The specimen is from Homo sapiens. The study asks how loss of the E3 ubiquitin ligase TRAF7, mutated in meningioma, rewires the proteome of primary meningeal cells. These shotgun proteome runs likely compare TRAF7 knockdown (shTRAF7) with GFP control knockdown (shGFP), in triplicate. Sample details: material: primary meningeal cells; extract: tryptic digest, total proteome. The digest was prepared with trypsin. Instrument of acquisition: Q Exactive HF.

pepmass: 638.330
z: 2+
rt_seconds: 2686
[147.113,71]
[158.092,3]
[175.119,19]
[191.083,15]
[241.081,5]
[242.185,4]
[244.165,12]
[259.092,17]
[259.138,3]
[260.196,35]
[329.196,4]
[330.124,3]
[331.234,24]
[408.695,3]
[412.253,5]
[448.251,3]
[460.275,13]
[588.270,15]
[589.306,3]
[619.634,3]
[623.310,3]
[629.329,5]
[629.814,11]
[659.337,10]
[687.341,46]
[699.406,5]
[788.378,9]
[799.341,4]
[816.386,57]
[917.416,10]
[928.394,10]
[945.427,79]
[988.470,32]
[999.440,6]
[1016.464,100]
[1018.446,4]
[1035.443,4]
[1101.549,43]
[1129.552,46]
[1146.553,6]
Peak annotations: 147.113 -> y1, 260.196 -> y2, 331.234 -> y3, 460.275 -> y4, 588.270 -> b5, 687.341 -> b6, 816.386 -> b7, 408.695 -> b7²⁺, 945.427 -> b8, 1016.464 -> b9, 1129.552 -> b10, 242.185 -> y2-H2O, 1101.549 -> y10-H2O, 928.394 -> b8-NH3, 999.440 -> b9-NH3, 988.470 -> a9, 629.329 -> p-H2O²⁺, 629.814 -> p-NH3²⁺, 241.081 -> internal-EE-H2O, 259.092 -> internal-EE
Suggested sequence: RESQSVEEALK
Certainty: 99%
Modifications: none
Chemical formula: C52H90N16O21
Intensity explained: 83%
Bond coverage: 6 of 10
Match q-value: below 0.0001
Organism: Homo sapiens
Precursor neutral mass: 1274.645 Da
Order taken from the database: R1-S5